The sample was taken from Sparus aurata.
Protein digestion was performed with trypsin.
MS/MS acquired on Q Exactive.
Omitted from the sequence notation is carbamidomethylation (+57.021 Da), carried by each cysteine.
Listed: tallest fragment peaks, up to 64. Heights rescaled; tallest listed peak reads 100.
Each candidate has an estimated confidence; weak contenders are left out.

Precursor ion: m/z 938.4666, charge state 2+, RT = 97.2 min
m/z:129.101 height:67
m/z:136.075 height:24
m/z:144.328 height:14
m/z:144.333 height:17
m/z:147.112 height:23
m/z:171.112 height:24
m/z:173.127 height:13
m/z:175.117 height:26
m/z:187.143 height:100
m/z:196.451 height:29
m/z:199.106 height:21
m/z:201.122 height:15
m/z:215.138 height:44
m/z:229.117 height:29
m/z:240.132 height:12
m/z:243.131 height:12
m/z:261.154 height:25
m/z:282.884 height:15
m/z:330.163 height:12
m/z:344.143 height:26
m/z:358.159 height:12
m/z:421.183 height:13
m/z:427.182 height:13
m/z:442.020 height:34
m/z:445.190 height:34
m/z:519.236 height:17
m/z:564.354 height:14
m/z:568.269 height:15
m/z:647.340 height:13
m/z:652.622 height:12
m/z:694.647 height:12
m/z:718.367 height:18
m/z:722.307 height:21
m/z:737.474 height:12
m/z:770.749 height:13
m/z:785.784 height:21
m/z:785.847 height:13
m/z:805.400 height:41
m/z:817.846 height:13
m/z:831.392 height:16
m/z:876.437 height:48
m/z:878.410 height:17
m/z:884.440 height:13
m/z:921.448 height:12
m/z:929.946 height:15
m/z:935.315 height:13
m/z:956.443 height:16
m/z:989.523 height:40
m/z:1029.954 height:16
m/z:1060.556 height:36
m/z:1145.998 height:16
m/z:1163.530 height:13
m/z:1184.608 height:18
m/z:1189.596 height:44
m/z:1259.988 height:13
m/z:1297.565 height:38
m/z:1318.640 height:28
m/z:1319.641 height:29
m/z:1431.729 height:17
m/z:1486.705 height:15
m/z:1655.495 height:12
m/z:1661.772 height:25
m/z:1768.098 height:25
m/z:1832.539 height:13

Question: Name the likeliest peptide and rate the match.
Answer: TIDDLEEALASAKEENK
Assignment confidence: 99%

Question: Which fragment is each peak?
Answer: 187.143 [a2]; 129.101 [y1-H2O]; 876.437 [y8]; 215.138 [b2]; 1189.596 [y11]; 805.400 [y7]; 989.523 [y9]; 1060.556 [y10]; 445.190 [b4]; 229.117 [int. ID]; 1319.641 [y12 13C]; 1318.640 [y12]; 344.143 [int. IDD]; 1661.772 [y15]; 261.154 [y2]; 147.112 [y1]; 718.367 [y6]; 519.236 [y4]; 1431.729 [y13]; 831.392 [y15 2+]; 1486.705 [b14]; 929.946 [prec-NH3 2+]; 201.122 [int. ID-CO]; 427.182 [b4-H2O]; 358.159 [int. DLE]; 243.131 [int. LE]; 330.163 [b3]

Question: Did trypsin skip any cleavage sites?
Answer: 1; cleavage was missed after K13.